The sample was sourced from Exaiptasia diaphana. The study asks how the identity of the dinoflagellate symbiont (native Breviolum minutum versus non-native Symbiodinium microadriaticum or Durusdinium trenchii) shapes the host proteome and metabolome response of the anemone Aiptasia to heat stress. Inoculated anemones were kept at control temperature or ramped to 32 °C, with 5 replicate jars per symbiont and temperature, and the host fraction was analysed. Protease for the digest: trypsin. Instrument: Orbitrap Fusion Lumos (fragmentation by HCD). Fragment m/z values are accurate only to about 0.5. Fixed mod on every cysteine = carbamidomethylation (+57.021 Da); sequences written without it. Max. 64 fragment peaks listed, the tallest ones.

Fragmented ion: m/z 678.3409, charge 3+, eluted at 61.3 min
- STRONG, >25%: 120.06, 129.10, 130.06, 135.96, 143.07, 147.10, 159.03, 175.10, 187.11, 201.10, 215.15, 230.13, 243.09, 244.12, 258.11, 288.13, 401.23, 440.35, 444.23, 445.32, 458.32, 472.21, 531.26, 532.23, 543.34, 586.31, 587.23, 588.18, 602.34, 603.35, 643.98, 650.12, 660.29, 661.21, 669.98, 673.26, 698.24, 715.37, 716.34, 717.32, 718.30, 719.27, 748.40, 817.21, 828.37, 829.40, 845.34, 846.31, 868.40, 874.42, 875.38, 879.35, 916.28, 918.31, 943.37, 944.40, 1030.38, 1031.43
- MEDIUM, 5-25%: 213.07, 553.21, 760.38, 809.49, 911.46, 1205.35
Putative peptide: LKESEEEASSDLENALIR (confidence 99%)
Calculated mass: 2031.9960 Da
Mass error: +2.4 ppm
Intensity explained: 28%
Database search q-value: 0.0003
Taxon: Exaiptasia diaphana
Order not shown by the fragments: L1-S4
Matched peaks:
y5 586.31
y6 715.37
y1 175.10
y7 828.37
y2 288.13
y8 943.37
y4 472.21
b7 845.34
b8 916.28
y3 401.23
y9 1030.38
b4 458.32
y3(2+) 201.10
b12(2+) 660.29
b6-H2O or y6-NH3 698.24
b4(2+) 230.13
b11 1205.35